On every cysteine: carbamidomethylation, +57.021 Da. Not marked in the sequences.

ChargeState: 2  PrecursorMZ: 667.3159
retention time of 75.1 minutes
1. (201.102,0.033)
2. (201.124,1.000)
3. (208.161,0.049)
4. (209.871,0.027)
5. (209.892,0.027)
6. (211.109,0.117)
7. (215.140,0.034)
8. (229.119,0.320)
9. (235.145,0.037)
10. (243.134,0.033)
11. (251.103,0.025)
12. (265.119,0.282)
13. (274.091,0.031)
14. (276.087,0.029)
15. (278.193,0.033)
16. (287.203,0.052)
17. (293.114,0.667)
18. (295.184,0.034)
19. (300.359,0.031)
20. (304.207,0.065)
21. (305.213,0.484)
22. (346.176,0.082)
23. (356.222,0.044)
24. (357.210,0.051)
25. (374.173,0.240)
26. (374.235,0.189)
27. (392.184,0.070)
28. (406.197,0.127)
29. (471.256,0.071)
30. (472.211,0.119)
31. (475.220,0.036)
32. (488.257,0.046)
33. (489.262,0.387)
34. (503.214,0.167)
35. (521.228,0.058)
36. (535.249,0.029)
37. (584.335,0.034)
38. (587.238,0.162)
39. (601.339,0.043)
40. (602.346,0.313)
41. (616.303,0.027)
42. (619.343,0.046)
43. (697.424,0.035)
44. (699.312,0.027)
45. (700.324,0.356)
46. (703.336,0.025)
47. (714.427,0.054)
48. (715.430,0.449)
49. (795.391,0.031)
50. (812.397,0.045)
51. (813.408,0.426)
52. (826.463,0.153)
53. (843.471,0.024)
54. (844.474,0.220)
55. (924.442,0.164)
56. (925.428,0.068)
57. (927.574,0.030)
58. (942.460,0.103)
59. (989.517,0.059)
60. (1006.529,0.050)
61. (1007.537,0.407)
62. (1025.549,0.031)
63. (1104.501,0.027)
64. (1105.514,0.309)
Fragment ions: {"a2+": 201.124, "int YE": 293.114, "y3+": 305.213, "y7-H3PO4+": 715.430, "y7+": 813.408, "y9-H3PO4+": 1007.537, "y5-H3PO4+": 489.262, "y6+": 700.324, "b2+": 229.119, "y6-H3PO4+": 602.346, "y9+": 1105.514, "int YE-CO": 265.119, "b3-H2O+": 374.173, "y8-H3PO4+": 844.474, "y4-H3PO4+": 374.235, "b4-H2O+": 503.214, "y8-H2O+": 924.442, "y5+": 587.238, "int YEL": 406.197, "y4+": 472.211, "b2-H2O+": 211.109, "y8+": 942.460, "b3+": 392.184, "y8-NH3+": 925.428, "b4+": 521.228, "y3-H2O+": 287.203, "y2+": 208.161, "int ELL": 356.222, "int EL-CO": 215.140, "int EL": 243.134, "y7-H2O+": 795.391, "b5-H2O+": 616.303}
Interpretation: EVYELLDS(+79.97)PGK(+4.03)
Estimated confidence: 0.99
Modifications: phosphorylation on S8 and a SILAC label on K11
Formula: C56H85[2H]4N12O23P
Calculated mass: 1332.6152 Da
Mass error: +1.5 ppm
Cleavages seen: 8 of 10
Neutral mass: 1332.617 Da
Order not fixed by the main ion series: E1-V2, G10-K11

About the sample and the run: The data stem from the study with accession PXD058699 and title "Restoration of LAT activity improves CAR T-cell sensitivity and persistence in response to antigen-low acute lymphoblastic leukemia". Species sampled: Homo sapiens. SDS/TCEP lysis, SP3 digestion with Lys-C/trypsin, TiO2 then Fe-NTA phosphopeptide enrichment, high-pH C18 fractionation into 12 concatenated fractions; SILAC (light/medium/heavy) analysed on Q Exactive HF-X. Sample details: strain: Jurkat (CD22BBz CAR clone) co-incubated with NALM6; material: cells; time: 15 min co-incubation; extract: phosphopeptides (TiO2 and Fe-NTA enrichment); fraction: high pH fraction 6. Digestion was done with trypsin. The measurements used Q Exactive HF-X as the mass spectrometer and HCD for fragmentation.